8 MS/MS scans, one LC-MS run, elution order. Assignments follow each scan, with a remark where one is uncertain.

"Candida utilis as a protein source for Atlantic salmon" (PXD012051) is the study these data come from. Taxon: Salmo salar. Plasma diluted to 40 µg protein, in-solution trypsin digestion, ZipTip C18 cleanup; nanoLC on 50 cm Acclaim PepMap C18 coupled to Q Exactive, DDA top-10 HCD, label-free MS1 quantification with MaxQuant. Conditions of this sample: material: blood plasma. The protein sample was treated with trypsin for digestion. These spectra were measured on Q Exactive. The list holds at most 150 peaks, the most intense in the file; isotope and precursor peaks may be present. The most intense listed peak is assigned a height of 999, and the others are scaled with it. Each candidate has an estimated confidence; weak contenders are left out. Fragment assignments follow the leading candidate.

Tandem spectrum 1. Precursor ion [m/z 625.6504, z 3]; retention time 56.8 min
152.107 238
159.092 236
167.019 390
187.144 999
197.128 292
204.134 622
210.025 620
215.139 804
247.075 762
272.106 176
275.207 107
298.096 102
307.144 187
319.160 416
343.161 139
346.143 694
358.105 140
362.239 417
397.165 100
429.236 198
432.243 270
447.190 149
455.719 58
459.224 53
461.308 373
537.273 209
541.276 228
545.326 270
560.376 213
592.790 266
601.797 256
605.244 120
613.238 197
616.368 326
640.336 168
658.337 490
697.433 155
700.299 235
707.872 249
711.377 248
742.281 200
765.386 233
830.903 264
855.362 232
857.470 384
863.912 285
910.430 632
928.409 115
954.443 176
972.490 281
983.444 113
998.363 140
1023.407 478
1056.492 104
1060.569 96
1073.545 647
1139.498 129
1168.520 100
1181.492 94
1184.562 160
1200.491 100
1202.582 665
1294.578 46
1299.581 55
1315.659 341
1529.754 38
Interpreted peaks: 275.207 [y2 +KK], 362.239 [y3 +S], 461.308 [y4 +V], 560.376 [y5 +V], 697.433 [y6 +H], 857.470 [y7 +C[Carbamidomethyl]], 429.236 [y7++], 972.490 [y8 +D], 1073.545 [y9 +T], 537.273 [y9++], 1202.582 [y10 +E], 601.797 [y10++], 1315.659 [y11 +L], 658.337 [y11++], 707.872 [y12++ +V], 1529.754 [y13 +D], 765.386 [y13++], 830.903 [y14++ +M], 215.139 [b2 +LT], 1184.562 [y10-H2O], 592.790 [y10-H2O++], 197.128 [b2-H2O], 187.144 [a2], 247.075 [internal MD], 298.096 [internal C[Carbamidomethyl]H], 346.143 [internal MDV], 397.165 [internal C[Carbamidomethyl]HV], 447.190 [internal TMDV], 459.224 [internal MDVL]
First choice: LTMDVLETDC[Carbamidomethyl]HVVSKK
How sure: very high
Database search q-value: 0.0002

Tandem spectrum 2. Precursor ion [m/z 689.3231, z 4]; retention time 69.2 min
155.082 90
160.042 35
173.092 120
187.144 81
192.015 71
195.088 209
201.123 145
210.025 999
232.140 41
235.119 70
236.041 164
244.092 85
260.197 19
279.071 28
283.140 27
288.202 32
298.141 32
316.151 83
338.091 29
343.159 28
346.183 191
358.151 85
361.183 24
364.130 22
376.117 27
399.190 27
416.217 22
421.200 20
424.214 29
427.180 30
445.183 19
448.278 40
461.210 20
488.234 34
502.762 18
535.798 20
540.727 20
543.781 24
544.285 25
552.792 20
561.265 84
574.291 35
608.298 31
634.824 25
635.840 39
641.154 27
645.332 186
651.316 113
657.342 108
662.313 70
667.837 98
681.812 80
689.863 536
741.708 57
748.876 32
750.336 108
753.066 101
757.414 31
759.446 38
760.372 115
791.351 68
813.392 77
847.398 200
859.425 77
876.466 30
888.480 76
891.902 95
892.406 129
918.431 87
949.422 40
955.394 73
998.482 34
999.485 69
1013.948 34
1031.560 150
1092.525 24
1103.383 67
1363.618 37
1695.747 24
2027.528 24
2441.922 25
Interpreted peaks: 346.183 [y3 +GNR], 461.210 [y4 +D], 574.291 [y5 +I], 645.332 [y6 +A], 847.398 [y8 +SN[Deamidated]], 918.431 [y9 +A], 681.812 [y13++], 750.336 [y14++ +H], 891.902 [y16++ +PW], 173.092 [b2 +AT], 155.082 [b2-H2O], 283.140 [b3-H2O], 298.141 [internal SDL-H2O], 316.151 [internal SDL], 358.151 [internal HGY], 421.200 [internal PWH], 445.183 [internal HGYS], 892.406 [y16++ M+1]
First choice: ATQSDLIENPWHGYSHASN[Deamidated]AIDGNR
How sure: high
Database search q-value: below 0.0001

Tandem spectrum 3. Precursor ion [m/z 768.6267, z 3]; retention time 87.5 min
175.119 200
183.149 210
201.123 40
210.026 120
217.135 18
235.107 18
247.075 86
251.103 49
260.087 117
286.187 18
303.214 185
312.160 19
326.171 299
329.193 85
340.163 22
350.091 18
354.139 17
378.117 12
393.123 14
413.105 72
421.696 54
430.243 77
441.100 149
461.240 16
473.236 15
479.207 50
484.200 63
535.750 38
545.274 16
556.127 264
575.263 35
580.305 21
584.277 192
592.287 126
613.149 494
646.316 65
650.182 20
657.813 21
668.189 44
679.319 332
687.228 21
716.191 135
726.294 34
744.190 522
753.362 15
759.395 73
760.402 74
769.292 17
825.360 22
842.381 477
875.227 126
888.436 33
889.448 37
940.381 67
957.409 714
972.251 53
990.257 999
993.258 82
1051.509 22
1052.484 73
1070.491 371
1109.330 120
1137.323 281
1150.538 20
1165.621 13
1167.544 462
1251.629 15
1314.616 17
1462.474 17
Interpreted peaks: 175.119 [y1 +R], 303.214 [y2 +K], 592.287 [y4 +C[Carbamidomethyl]E], 679.319 [y5 +S], 340.163 [y5++], 842.381 [y6 +Y], 421.696 [y6++], 957.409 [y7 +D], 479.207 [y7++], 1070.491 [y8 +L], 535.750 [y8++], 1167.544 [y9 +P], 584.277 [y9++], 1314.616 [y10 +F], 657.813 [y10++], 441.100 [b3 +C[Pyro-carbamidomethyl]C[Carbamidomethyl]H], 556.127 [b4 +D], 613.149 [b5 +G], 744.190 [b6 +M], 875.227 [b7 +M], 990.257 [b8 +D], 1137.323 [b9 +F], 286.187 [y2-NH3], 575.263 [y4-NH3], 825.360 [y6-NH3], 940.381 [y7-NH3], 1052.484 [y8-H2O], 972.251 [b8-H2O], 413.105 [a3], 716.191 [a6], 1109.330 [a9], 247.075 [internal MD], 251.103 [internal YS], 326.171 [internal PLD], 378.117 [internal MMD], 473.236 [internal DFPL]
First choice: C[Pyro-carbamidomethyl]C[Carbamidomethyl]HDGMMDFPLDYSC[Carbamidomethyl]EKR
How sure: moderate

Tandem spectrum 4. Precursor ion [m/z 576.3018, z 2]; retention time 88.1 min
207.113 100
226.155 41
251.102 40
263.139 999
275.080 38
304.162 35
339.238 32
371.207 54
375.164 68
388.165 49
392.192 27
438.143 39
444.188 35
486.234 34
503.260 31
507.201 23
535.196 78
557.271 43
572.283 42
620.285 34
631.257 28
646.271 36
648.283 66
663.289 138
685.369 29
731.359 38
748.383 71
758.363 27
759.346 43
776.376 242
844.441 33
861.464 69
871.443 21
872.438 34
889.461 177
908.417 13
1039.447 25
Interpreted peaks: 263.139 [y2 +PF], 226.155 [b2 +KP], 503.260 [b4 +YN], 663.289 [b5 +C[Carbamidomethyl]], 776.376 [b6 +I], 889.461 [b7 +I], 371.207 [b3-H2O], 486.234 [b4-NH3], 646.271 [b5-NH3], 758.363 [b6-H2O], 759.346 [b6-NH3], 871.443 [b7-H2O], 872.438 [b7-NH3], 748.383 [a6], 861.464 [a7], 275.080 [internal NC[Carbamidomethyl]], 375.164 [internal PYN], 388.165 [internal NC[Carbamidomethyl]I], 438.143 [internal YNC[Carbamidomethyl]], 535.196 [internal PYNC[Carbamidomethyl]], 648.283 [internal PYNC[Carbamidomethyl]I]
First choice: KPYNC[Carbamidomethyl]IIPF
How sure: very high
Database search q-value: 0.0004

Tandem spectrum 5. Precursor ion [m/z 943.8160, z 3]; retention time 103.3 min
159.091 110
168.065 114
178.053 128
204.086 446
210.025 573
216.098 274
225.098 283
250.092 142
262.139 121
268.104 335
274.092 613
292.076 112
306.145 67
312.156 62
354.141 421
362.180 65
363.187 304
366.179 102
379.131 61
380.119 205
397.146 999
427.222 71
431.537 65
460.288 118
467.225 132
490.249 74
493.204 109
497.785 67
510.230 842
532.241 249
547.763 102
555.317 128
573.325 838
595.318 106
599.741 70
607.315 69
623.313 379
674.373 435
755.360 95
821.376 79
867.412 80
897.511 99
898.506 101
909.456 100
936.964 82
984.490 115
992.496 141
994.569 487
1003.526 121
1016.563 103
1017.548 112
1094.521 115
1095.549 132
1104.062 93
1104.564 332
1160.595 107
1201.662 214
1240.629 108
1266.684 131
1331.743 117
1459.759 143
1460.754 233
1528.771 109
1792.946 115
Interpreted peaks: 262.139 [y2 +DK], 363.187 [y3 +T], 573.325 [y5 +PL], 674.373 [y6 +T], 1016.563 [y9 +TQI], 1201.662 [y11 +GK], 1459.759 [y13 +EE], 1792.946 [y16 +GYL], 1104.062 [y20++], 1160.595 [y21++ +I], 268.104 [b2 +[Carbamyl]-SH], 397.146 [b3 +E], 510.230 [b4 +L], 623.313 [b5 +I], 312.156 [b5++], 1094.521 [b10], 547.763 [b10++], 555.317 [y5-H2O], 897.511 [y8-H2O], 1095.549 [y20-NH3++], 250.092 [b2-H2O], 379.131 [b3-H2O], 821.376 [b7-NH3], 595.318 [a5], 216.098 [internal SQ], 1460.754 [y13 M+1]
First choice: [Carbamyl]-SHELISQAQGYLEEGKTQITPLTDK
How sure: high
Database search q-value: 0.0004

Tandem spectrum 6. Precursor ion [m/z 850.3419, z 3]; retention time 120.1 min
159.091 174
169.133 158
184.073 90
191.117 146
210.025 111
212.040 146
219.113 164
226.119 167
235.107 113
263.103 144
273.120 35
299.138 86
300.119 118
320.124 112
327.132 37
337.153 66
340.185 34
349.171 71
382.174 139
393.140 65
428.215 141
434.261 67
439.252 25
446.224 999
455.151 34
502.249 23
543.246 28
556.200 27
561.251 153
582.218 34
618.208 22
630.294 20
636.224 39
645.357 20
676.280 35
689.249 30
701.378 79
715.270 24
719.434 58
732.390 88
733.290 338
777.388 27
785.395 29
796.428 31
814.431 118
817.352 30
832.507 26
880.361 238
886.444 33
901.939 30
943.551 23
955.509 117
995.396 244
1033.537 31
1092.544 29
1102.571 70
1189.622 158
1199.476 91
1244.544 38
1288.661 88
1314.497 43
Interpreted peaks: 349.171 [y3 +SDK], 446.224 [y4 +P], 561.251 [y5 +D], 676.280 [y6 +D], 733.290 [y7 +G], 880.361 [y8 +F], 995.396 [y9 +D], 1199.476 [y11 +GF], 1314.497 [y12 +D], 219.113 [b2 +AF], 382.174 [b3 +Y], 428.215 [y4-H2O], 543.246 [y5-H2O], 191.117 [a2], 235.107 [internal FD-CO], 263.103 [internal FD], 299.138 [internal YY-CO], 300.119 [internal DPS], 320.124 [internal FDG], 327.132 [internal YY], 393.140 [internal YGGD]
First choice: AFYYGGDAGDAFDGFDFGDDPSDK
How sure: high
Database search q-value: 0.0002

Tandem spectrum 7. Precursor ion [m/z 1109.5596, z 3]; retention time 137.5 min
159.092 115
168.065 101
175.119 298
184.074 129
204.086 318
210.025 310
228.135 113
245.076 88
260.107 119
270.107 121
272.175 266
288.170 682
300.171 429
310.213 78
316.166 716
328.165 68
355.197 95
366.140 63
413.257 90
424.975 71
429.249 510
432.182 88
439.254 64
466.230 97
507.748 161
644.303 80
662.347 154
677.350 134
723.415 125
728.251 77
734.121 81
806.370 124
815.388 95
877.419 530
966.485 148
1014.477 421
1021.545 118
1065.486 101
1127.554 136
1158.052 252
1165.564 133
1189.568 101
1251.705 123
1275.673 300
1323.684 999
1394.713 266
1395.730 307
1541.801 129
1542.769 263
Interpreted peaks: 175.119 [y1 +R], 677.350 [y6], 806.370 [y7 +E], 877.419 [y8 +A], 1014.477 [y9 +H], 507.748 [y9++], 1127.554 [y10 +I], 1323.684 [y12 +PV], 662.347 [y12++], 1394.713 [y13 +A], 1541.801 [y14 +F], 966.485 [y17++ +FNE], 1165.564 [y21++], 300.171 [b2 +WL], 413.257 [b3 +I], 1395.730 [b12], 1542.769 [b13 +F], 723.415 [b6-H2O], 272.175 [a2], 228.135 [internal LN], 310.213 [internal PVI], 316.166 [internal FAP], 159.092 [immonium W]
First choice: WLILNTQQP[Oxidation]DGIFNEFAPVIHAEMTGNVR
How sure: low
Other contenders: W[Oxidation]LILNTQQPDGIFNEFAPVIHAEMTGNVR, very low

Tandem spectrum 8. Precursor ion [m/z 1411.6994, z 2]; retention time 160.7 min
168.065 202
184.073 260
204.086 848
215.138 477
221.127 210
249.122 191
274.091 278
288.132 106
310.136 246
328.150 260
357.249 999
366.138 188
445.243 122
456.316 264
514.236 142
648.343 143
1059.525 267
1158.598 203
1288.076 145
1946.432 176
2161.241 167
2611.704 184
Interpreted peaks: 357.249 [y3 +PLK], 456.316 [y4 +V], 1059.525 [y11], 1158.598 [y12 +V], 249.122 [b2 +TF], 221.127 [a2], 310.136 [internal PET-H2O], 328.150 [internal PET]
First choice: TFFPETWIWDLVEVGESGSADVPLK
How sure: low